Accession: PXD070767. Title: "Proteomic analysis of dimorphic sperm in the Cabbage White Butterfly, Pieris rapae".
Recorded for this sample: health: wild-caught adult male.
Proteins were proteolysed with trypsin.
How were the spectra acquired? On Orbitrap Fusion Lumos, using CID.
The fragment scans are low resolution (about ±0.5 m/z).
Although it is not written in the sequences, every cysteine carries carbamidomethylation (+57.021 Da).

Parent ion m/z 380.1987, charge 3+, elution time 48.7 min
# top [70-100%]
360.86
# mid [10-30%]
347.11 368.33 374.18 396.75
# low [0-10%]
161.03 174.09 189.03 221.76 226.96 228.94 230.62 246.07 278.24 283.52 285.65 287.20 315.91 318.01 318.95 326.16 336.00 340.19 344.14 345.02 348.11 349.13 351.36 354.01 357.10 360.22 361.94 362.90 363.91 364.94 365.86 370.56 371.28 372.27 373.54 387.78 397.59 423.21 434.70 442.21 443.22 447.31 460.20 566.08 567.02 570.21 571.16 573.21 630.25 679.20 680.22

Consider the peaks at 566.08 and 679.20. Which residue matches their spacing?
Difference 113.12, in line with leucine or isoleucine (L/I) (residue mass 113.08).

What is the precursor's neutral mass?
The calculation (m/z − 1.00728) × 3 returns 1137.574 Da.

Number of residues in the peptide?
The peptide is 10 residues long.

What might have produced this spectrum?
* DHTPDLLTAR (99%)

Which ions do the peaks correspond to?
[(246.07, "y_2"), (283.52, "b_5++"), (287.20, "y_5++"), (326.16, "a_3"), (340.19, "b_6++"), (347.11, "y_3"), (374.18, "parent-H2O+++"), (396.75, "b_7++"), (442.21, "y_4-H2O"), (443.22, "y_4-H2O isotope"), (447.31, "b_8++"), (460.20, "y_4"), (566.08, "b_5"), (567.02, "b_5 isotope"), (679.20, "b_6"), (680.22, "b_6 isotope")]

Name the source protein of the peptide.
Peptidase S1 domain-containing protein (PIBRA_LOCUS1450, A0A9P0X1R6, Pieris brassicae), residues 184 to 193 (shared; other genes: 1).

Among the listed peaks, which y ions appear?
y2, y3, y4 and y5.

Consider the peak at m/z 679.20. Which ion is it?
At m/z 679.20 the ion is b_6, which denotes the first 6 residues (DHTPDL), charge 1+.

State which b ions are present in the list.
b5, b6, b7 and b8.